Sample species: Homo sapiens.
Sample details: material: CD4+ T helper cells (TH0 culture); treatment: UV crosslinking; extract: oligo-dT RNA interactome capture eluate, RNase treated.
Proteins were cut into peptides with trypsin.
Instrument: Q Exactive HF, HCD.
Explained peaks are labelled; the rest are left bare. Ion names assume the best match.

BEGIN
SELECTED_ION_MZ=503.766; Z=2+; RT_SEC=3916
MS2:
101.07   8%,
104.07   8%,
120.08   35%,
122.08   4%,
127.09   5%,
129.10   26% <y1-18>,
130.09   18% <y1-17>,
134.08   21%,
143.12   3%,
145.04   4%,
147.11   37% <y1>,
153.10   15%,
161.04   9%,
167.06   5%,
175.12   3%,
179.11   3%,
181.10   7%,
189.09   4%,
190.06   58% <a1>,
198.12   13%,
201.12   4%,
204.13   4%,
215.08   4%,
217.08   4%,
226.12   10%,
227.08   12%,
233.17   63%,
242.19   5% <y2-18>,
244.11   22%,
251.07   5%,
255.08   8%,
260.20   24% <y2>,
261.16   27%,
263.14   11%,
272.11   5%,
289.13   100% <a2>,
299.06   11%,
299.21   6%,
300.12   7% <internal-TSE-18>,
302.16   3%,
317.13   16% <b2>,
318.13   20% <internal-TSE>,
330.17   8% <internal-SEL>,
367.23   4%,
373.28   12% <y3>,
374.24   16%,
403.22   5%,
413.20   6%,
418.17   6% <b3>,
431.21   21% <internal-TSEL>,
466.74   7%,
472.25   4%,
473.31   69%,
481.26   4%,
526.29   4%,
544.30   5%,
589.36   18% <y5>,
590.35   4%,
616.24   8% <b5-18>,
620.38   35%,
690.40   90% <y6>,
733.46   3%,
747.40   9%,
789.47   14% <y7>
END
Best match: [+57.0215]-C[+57.0215]VTSELLK [likely, 75%]
Neutral mass: 1005.517 Da